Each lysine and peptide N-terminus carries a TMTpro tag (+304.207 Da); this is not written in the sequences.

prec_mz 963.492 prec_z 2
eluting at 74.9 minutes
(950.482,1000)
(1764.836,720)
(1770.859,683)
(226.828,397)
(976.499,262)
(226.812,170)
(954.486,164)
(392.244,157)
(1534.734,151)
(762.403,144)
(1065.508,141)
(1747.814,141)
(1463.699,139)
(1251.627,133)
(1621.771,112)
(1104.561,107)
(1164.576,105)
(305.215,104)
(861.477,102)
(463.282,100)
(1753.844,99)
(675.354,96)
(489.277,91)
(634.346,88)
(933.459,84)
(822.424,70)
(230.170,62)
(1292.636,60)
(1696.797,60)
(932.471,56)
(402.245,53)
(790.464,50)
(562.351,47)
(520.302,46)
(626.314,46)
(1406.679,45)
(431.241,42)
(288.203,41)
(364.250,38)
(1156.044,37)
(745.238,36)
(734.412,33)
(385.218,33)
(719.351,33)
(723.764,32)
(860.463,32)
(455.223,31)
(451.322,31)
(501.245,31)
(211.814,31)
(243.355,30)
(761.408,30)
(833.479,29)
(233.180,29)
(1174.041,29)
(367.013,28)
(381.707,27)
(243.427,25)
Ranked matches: {"SAGNQVDQFWSNIR": "99%"}
Modifications: only the fixed ones
Elemental formula: C78[13C]7H129N23[15N]2O26
Monoisotopic mass: 1924.9716 Da
Intensity explained: 55%
Bonds covered: 12 of 13
Organism: Bdellovibrio bacteriovorus
Ions assigned: 288.203 = y2 | 305.215 = tag ion | 364.250 = a1 | 385.218 = y3-NH3 | 392.244 = b1 | 402.245 = y3 | 463.282 = b2 | 489.277 = y4 | 501.245 = internal WSNI | 520.302 = b3 | 634.346 = b4 | 675.354 = y5 | 734.412 = a5 | 762.403 = b5 | 822.424 = y6 | 833.479 = a6 | 861.477 = b6 | 932.471 = y7-H2O | 933.459 = y7-NH3 | 950.482 = y7 | 954.486 = parent-H2O^2+ | 976.499 = b7 | 1065.508 = y8 | 1104.561 = b8 | 1164.576 = y9 | 1251.627 = b9 | 1292.636 = y10 | 1406.679 = y11 | 1463.699 = y12 | 1534.734 = y13

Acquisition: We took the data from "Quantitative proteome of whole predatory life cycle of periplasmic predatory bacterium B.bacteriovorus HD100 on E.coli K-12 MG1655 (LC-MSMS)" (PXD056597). The sample was prepared from Bdellovibrio bacteriovorus HD100. Conditions of this sample: strain: HD100 and K-12 MG1655; material: cell pellet; genotype: wild type; medium: Ca/HEPES buffer. Digest: trypsin. The data come from Orbitrap Fusion Lumos.